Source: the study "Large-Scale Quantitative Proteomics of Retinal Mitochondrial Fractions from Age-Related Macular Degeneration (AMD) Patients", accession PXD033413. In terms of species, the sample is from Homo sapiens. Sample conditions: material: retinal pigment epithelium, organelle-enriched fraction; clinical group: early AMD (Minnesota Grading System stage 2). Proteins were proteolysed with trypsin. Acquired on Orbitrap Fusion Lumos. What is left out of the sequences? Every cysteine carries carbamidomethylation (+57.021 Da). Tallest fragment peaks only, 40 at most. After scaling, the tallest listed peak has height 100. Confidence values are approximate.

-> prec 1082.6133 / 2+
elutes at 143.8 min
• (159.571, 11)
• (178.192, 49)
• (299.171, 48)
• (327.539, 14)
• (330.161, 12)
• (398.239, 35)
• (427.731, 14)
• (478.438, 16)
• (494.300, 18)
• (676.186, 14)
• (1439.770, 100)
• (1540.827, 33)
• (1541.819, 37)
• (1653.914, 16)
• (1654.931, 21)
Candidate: GLQVLLTPVLANILEADQEK
Reliability: 0.90
Modifications: none; Calculated monoisotopic mass: 2163.2151 Da; Share of listed intensity explained: 70%; Bonds covered: 5 of 19; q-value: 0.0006; Measured neutral mass: 2163.212 Da
Annotated peaks:
- 1439.770: y13
- 1540.827: y14
- 1653.914: y15
- 299.171: b3
- 398.239: b4
- 494.300: b5-NH3
- 1541.819: y14 M+1
- 1654.931: y15 M+1